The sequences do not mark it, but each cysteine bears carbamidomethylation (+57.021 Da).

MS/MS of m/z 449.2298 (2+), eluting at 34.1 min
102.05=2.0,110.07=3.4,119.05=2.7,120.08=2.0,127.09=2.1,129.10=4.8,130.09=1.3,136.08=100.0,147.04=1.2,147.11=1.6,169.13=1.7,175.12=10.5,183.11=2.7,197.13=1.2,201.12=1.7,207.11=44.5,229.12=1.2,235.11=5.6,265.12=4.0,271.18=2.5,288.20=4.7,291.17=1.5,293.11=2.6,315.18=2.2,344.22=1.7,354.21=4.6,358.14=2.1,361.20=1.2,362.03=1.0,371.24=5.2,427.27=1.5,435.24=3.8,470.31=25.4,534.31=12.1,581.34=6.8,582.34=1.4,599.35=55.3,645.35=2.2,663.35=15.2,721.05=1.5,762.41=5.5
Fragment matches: 175.12: y1 | 288.20: y2 | 435.24: y3 | 534.31: y4 | 663.35: y5 | 235.11: b2 | 271.18: y2-17 | 371.24: y3-64 | 470.31: y4-64 | 599.35: y5-64 | 645.35: y5-18 | 762.41: y6-64 | 207.11: a2 | 201.12: internal-EV-28 | 229.12: internal-EV | 265.12: internal-YE-28 | 293.11: internal-YE | 102.05: immonium E | 136.08: immonium Y
Top hit: AYEVM(ox)IR
P(correct): 99%
Mods: oxidation on M5
Theoretical neutral mass: 896.4426 Da
Precursor mass error: +2.7 ppm
Intensity explained: 86%
Bond coverage: 5 of 6
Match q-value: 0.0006
Precursor neutral mass: 896.445 Da
Stretches of unproven order: A1-Y2

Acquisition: Experimental condition: material: cell pellet. Enzyme: trypsin. Instrument | Q Exactive.